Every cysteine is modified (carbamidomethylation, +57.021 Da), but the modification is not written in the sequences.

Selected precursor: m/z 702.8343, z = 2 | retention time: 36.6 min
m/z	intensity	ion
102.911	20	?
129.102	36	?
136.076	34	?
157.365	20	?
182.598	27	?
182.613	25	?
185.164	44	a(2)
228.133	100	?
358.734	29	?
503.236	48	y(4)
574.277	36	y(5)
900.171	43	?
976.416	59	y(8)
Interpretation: VISECIEAPACR, 0.90
Modified residues: only the fixed ones
Formula: C57H97N17O20S2
Mass error: +0.2 ppm
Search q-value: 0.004
Source protein: TPL/SMU1 LisH-like dimerisation domain-containing protein (GSPATT00038197001, A0CG36)
Protein's organism: Paramecium tetraurelia
Order not shown by the fragments: V1-E4, C5-E7, P9-R12

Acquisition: Sample origin: Paramecium tetraurelia. Proteins were digested with trypsin. These spectra were measured on timsTOF Pro 2.